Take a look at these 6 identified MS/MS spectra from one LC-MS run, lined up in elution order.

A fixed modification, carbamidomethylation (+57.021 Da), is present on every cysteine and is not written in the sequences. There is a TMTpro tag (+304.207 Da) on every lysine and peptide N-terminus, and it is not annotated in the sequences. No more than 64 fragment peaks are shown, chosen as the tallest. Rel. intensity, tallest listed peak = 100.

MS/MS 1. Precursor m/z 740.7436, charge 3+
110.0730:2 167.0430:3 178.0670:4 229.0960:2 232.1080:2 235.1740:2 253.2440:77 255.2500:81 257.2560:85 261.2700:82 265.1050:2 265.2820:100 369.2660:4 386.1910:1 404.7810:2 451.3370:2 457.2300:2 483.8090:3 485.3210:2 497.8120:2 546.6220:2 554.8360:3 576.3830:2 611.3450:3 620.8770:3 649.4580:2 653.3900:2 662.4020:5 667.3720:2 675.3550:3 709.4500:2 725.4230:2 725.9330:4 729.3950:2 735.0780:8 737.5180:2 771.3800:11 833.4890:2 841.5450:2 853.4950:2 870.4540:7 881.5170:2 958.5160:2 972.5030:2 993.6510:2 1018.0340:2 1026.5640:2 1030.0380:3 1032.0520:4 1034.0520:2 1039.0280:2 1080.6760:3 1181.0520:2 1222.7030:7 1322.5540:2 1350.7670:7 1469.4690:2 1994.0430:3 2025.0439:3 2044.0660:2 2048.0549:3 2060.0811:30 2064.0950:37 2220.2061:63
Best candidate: KAWNNQVCCK
Estimated confidence: very likely
Monoisotopic mass: 2219.2125 Da; Bond coverage: 8 of 9; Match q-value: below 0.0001
Interpreted peaks:
110.0730 2 unknown
167.0430 3 unknown
178.0670 4 unknown
229.0960 2 unknown
232.1080 2 unknown
235.1740 2 unknown
253.2440 77 unknown
255.2500 81 unknown
257.2560 85 unknown
261.2700 82 unknown
265.1050 2 unknown
265.2820 100 unknown
369.2660 4 b1²⁺
386.1910 1 y3²⁺
404.7810 2 b2²⁺
451.3370 2 unknown
457.2300 2 unknown
483.8090 3 unknown
485.3210 2 unknown
497.8120 2 b3²⁺
546.6220 2 unknown
554.8360 3 b4²⁺
576.3830 2 unknown
611.3450 3 y2
620.8770 3 unknown
649.4580 2 unknown
653.3900 2 unknown
662.4020 5 unknown
667.3720 2 b6-NH3²⁺
675.3550 3 unknown
709.4500 2 unknown
725.4230 2 b7²⁺
725.9330 4 unknown
729.3950 2 unknown
735.0780 8 parent-NH3³⁺
737.5180 2 b1
771.3800 11 y3
833.4890 2 unknown
841.5450 2 unknown
853.4950 2 unknown
870.4540 7 y4
881.5170 2 unknown
958.5160 2 unknown
972.5030 2 unknown
993.6510 2 unknown
1018.0340 2 unknown
1026.5640 2 unknown
1030.0380 3 unknown
1032.0520 4 unknown
1034.0520 2 unknown
1039.0280 2 unknown
1080.6760 3 unknown
1181.0520 2 unknown
1222.7030 7 b5
1322.5540 2 unknown
1350.7670 7 b6
1469.4690 2 unknown
1994.0430 3 unknown
2025.0439 3 unknown
2044.0660 2 unknown
2048.0549 3 unknown
2060.0811 30 unknown
2064.0950 37 unknown
2220.2061 63 parent

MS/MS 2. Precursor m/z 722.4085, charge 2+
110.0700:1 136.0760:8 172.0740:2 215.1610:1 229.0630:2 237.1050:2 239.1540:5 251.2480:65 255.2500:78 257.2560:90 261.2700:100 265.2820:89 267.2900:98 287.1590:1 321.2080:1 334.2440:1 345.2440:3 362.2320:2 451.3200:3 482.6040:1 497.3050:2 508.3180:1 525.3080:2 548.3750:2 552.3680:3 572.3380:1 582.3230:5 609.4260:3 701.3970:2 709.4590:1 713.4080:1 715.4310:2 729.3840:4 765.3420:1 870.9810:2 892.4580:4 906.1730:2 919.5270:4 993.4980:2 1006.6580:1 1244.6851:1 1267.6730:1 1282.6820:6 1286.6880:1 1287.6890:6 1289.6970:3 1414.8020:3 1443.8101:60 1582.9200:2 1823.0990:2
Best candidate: GYGFYTK
Estimated confidence: very likely
Monoisotopic mass: 1442.8055 Da; Bond coverage: 6 of 6; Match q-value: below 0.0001
Interpreted peaks:
110.0700 1 unknown
136.0760 8 immonium Y
172.0740 2 unknown
215.1610 1 unknown
229.0630 2 unknown
237.1050 2 unknown
239.1540 5 unknown
251.2480 65 unknown
255.2500 78 unknown
257.2560 90 unknown
261.2700 100 unknown
265.2820 89 unknown
267.2900 98 unknown
287.1590 1 unknown
321.2080 1 unknown
334.2440 1 a1
345.2440 3 unknown
362.2320 2 b1
451.3200 3 y1
482.6040 1 unknown
497.3050 2 a2
508.3180 1 unknown
525.3080 2 b2
548.3750 2 unknown
552.3680 3 y2
572.3380 1 unknown
582.3230 5 b3
609.4260 3 unknown
701.3970 2 a4
709.4590 1 unknown
713.4080 1 parent-H2O²⁺
715.4310 2 y3
729.3840 4 b4
765.3420 1 unknown
870.9810 2 unknown
892.4580 4 b5
906.1730 2 unknown
919.5270 4 y5
993.4980 2 b6
1006.6580 1 unknown
1244.6851 1 unknown
1267.6730 1 unknown
1282.6820 6 unknown
1286.6880 1 unknown
1287.6890 6 unknown
1289.6970 3 unknown
1414.8020 3 unknown
1443.8101 60 parent
1582.9200 2 unknown
1823.0990 2 unknown

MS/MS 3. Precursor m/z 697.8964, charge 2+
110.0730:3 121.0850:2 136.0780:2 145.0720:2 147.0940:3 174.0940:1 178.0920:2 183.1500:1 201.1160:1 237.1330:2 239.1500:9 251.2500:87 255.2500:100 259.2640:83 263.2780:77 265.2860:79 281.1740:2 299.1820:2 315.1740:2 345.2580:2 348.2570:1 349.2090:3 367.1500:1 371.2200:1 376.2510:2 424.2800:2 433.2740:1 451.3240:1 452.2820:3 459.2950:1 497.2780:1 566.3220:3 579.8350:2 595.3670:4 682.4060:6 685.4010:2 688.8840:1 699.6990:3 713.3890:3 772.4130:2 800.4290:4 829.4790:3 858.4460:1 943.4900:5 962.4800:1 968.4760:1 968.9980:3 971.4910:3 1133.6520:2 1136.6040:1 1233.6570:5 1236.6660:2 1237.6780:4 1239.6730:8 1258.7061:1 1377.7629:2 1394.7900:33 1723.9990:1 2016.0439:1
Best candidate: FNFSGSK
Estimated confidence: very likely
Monoisotopic mass: 1393.7851 Da; Bond coverage: 5 of 6; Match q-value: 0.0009
Interpreted peaks:
110.0730 3 unknown
121.0850 2 unknown
136.0780 2 unknown
145.0720 2 unknown
147.0940 3 unknown
174.0940 1 unknown
178.0920 2 unknown
183.1500 1 unknown
201.1160 1 unknown
237.1330 2 unknown
239.1500 9 unknown
251.2500 87 unknown
255.2500 100 unknown
259.2640 83 unknown
263.2780 77 unknown
265.2860 79 unknown
281.1740 2 unknown
299.1820 2 unknown
315.1740 2 unknown
345.2580 2 unknown
348.2570 1 unknown
349.2090 3 unknown
367.1500 1 unknown
371.2200 1 unknown
376.2510 2 unknown
424.2800 2 a1
433.2740 1 unknown
451.3240 1 y1
452.2820 3 b1
459.2950 1 unknown
497.2780 1 unknown
566.3220 3 b2
579.8350 2 unknown
595.3670 4 y3
682.4060 6 y4
685.4010 2 a3
688.8840 1 parent-H2O²⁺
699.6990 3 unknown
713.3890 3 b3
772.4130 2 unknown
800.4290 4 b4
829.4790 3 y5
858.4460 1 unknown
943.4900 5 unknown
962.4800 1 unknown
968.4760 1 unknown
968.9980 3 unknown
971.4910 3 unknown
1133.6520 2 unknown
1136.6040 1 unknown
1233.6570 5 unknown
1236.6660 2 unknown
1237.6780 4 unknown
1239.6730 8 unknown
1258.7061 1 unknown
1377.7629 2 unknown
1394.7900 33 parent
1723.9990 1 unknown
2016.0439 1 unknown

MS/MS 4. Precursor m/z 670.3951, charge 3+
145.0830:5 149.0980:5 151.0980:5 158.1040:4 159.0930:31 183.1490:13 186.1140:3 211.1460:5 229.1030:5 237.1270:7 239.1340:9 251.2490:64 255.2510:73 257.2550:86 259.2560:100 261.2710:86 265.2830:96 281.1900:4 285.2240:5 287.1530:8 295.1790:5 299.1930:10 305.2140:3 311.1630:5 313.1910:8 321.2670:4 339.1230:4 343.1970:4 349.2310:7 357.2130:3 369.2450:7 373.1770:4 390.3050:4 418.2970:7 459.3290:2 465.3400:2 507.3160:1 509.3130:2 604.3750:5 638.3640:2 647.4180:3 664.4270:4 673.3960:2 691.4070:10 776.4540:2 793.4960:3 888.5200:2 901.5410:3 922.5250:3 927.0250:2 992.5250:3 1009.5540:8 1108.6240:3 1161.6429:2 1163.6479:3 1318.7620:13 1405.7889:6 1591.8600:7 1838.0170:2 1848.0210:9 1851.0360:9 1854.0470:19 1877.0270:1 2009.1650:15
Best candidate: IWSPLVSEEGKR
Estimated confidence: very likely
Monoisotopic mass: 2008.1603 Da; Bond coverage: 6 of 11; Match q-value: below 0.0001
Interpreted peaks:
145.0830 5 unknown
149.0980 5 unknown
151.0980 5 unknown
158.1040 4 unknown
159.0930 31 immonium W
183.1490 13 unknown
186.1140 3 unknown
211.1460 5 unknown
229.1030 5 unknown
237.1270 7 unknown
239.1340 9 unknown
251.2490 64 unknown
255.2510 73 unknown
257.2550 86 unknown
259.2560 100 unknown
261.2710 86 unknown
265.2830 96 unknown
281.1900 4 unknown
285.2240 5 unknown
287.1530 8 unknown
295.1790 5 unknown
299.1930 10 unknown
305.2140 3 tag ion
311.1630 5 unknown
313.1910 8 unknown
321.2670 4 unknown
339.1230 4 unknown
343.1970 4 unknown
349.2310 7 unknown
357.2130 3 unknown
369.2450 7 unknown
373.1770 4 unknown
390.3050 4 a1
418.2970 7 b1
459.3290 2 unknown
465.3400 2 unknown
507.3160 1 unknown
509.3130 2 unknown
604.3750 5 b2
638.3640 2 unknown
647.4180 3 y3-NH3
664.4270 4 unknown
673.3960 2 b3-H2O
691.4070 10 b3
776.4540 2 y4-NH3
793.4960 3 unknown
888.5200 2 unknown
901.5410 3 b5
922.5250 3 y5
927.0250 2 unknown
992.5250 3 y6-NH3
1009.5540 8 y6
1108.6240 3 y7
1161.6429 2 unknown
1163.6479 3 unknown
1318.7620 13 y9
1405.7889 6 y10
1591.8600 7 y11
1838.0170 2 unknown
1848.0210 9 unknown
1851.0360 9 unknown
1854.0470 19 unknown
1877.0270 1 unknown
2009.1650 15 parent

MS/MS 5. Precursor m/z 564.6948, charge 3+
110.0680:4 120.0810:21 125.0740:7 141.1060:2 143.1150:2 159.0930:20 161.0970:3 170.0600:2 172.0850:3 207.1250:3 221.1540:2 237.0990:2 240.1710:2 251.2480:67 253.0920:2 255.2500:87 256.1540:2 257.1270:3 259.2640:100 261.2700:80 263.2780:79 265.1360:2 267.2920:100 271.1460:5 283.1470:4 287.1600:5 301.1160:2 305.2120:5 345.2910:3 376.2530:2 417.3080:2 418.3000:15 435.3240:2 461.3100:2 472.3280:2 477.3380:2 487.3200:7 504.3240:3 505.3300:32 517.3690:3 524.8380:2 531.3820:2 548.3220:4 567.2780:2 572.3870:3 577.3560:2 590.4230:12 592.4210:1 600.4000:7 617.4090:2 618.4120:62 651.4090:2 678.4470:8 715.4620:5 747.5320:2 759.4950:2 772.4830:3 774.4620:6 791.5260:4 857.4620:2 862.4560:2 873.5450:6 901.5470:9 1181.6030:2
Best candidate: LSLPWLLNK
Estimated confidence: near certain
Monoisotopic mass: 1691.0631 Da; Bond coverage: 6 of 8; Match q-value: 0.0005
Interpreted peaks:
110.0680 4 unknown
120.0810 21 unknown
125.0740 7 unknown
141.1060 2 unknown
143.1150 2 unknown
159.0930 20 immonium W
161.0970 3 unknown
170.0600 2 unknown
172.0850 3 unknown
207.1250 3 unknown
221.1540 2 unknown
237.0990 2 unknown
240.1710 2 unknown
251.2480 67 unknown
253.0920 2 unknown
255.2500 87 unknown
256.1540 2 unknown
257.1270 3 unknown
259.2640 100 unknown
261.2700 80 unknown
263.2780 79 unknown
265.1360 2 unknown
267.2920 100 unknown
271.1460 5 unknown
283.1470 4 unknown
287.1600 5 unknown
301.1160 2 unknown
305.2120 5 tag ion
345.2910 3 unknown
376.2530 2 unknown
417.3080 2 unknown
418.3000 15 b1
435.3240 2 unknown
461.3100 2 unknown
472.3280 2 unknown
477.3380 2 a2
487.3200 7 b2-H2O
504.3240 3 unknown
505.3300 32 b2
517.3690 3 unknown
524.8380 2 unknown
531.3820 2 unknown
548.3220 4 unknown
567.2780 2 unknown
572.3870 3 unknown
577.3560 2 unknown
590.4230 12 a3
592.4210 1 unknown
600.4000 7 b3-H2O
617.4090 2 unknown
618.4120 62 b3
651.4090 2 unknown
678.4470 8 y3
715.4620 5 b4
747.5320 2 unknown
759.4950 2 unknown
772.4830 3 unknown
774.4620 6 unknown
791.5260 4 y4
857.4620 2 unknown
862.4560 2 unknown
873.5450 6 a5
901.5470 9 b5
1181.6030 2 unknown

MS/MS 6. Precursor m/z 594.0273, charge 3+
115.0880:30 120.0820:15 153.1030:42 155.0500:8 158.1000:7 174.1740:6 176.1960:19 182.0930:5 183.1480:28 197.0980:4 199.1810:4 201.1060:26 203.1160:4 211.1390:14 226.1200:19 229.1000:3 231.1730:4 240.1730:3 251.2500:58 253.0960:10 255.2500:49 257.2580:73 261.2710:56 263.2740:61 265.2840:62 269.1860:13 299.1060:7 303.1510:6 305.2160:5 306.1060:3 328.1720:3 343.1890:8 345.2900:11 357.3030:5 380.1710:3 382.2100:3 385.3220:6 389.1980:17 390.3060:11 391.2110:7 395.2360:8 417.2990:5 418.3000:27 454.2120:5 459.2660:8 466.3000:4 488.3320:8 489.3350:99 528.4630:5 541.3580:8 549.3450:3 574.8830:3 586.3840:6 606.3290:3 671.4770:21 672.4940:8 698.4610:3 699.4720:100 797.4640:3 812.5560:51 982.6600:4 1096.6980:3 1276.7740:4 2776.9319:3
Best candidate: LAPLLLGNPQPMVL
Estimated confidence: near certain
Monoisotopic mass: 1779.0653 Da; Bond coverage: 9 of 13; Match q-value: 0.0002
Interpreted peaks:
115.0880 30 unknown
120.0820 15 unknown
153.1030 42 unknown
155.0500 8 unknown
158.1000 7 unknown
174.1740 6 unknown
176.1960 19 unknown
182.0930 5 unknown
183.1480 28 unknown
197.0980 4 unknown
199.1810 4 unknown
201.1060 26 unknown
203.1160 4 unknown
211.1390 14 unknown
226.1200 19 unknown
229.1000 3 unknown
231.1730 4 y2
240.1730 3 unknown
251.2500 58 unknown
253.0960 10 unknown
255.2500 49 unknown
257.2580 73 unknown
261.2710 56 unknown
263.2740 61 unknown
265.2840 62 unknown
269.1860 13 unknown
299.1060 7 unknown
303.1510 6 unknown
305.2160 5 tag ion
306.1060 3 unknown
328.1720 3 unknown
343.1890 8 unknown
345.2900 11 unknown
357.3030 5 unknown
380.1710 3 unknown
382.2100 3 int(LGNP)
385.3220 6 unknown
389.1980 17 unknown
390.3060 11 a1
391.2110 7 unknown
395.2360 8 unknown
417.2990 5 unknown
418.3000 27 b1
454.2120 5 int(PQPM)
459.2660 8 y4
466.3000 4 unknown
488.3320 8 unknown
489.3350 99 b2
528.4630 5 unknown
541.3580 8 unknown
549.3450 3 unknown
574.8830 3 unknown
586.3840 6 b3
606.3290 3 unknown
671.4770 21 a4
672.4940 8 unknown
698.4610 3 unknown
699.4720 100 b4
797.4640 3 unknown
812.5560 51 b5
982.6600 4 b7
1096.6980 3 b8
1276.7740 4 unknown
2776.9319 3 unknown

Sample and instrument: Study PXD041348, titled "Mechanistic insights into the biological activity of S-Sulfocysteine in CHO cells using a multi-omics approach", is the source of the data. Source organism: Cricetulus griseus. Sample conditions: run type: fraction series; strain: CHO-K1 GS; material: cells; extract: tryptic peptides, high pH reversed-phase fraction; fraction: fraction 4. The digesting enzyme was trypsin. The mass spectrometer used for acquisition was timsTOF Pro.